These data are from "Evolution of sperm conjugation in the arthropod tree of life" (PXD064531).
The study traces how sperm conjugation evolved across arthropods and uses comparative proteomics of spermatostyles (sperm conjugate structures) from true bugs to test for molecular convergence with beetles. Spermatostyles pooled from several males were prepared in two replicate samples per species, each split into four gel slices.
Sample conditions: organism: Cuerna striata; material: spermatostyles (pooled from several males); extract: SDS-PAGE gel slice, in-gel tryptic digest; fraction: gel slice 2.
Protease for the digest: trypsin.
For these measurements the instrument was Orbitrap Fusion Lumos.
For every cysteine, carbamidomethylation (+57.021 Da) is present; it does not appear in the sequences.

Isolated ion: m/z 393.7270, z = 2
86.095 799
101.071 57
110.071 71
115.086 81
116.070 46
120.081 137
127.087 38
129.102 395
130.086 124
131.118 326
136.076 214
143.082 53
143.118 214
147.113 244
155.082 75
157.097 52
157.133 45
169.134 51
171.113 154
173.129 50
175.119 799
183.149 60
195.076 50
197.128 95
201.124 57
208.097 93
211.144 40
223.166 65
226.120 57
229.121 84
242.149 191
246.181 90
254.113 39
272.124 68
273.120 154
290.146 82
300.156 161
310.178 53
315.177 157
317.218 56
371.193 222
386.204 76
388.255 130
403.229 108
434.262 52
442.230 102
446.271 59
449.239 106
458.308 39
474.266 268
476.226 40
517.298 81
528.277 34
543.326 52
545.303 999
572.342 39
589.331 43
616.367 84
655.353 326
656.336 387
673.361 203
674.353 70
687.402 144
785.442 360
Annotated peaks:
175.119 y(1)+
290.146 y(2)+
403.229 y(3)+
474.266 y(4)+
545.303 y(5)+
673.361 y(6)+
242.149 b(2)+
273.120 y(2)-NH3+
386.204 y(3)-NH3+
229.121 y(4)-NH3++
528.277 y(5)-NH3+
655.353 y(6)-H2O+
656.336 y(6)-NH3+
115.086 AA-CO internal
143.082 AA internal
300.156 ALD internal
371.193 AALD internal
86.095 Imm-L/I
101.071 Imm-Q
Sequences that fit:
- LQAALDR [99%]
Molecular formula: C33H59N11O11; Theoretical neutral mass: 785.4396 Da; Precursor mass error: -0.1 ppm; Bonds covered: 6 of 6; Order not fixed by the main ion series: none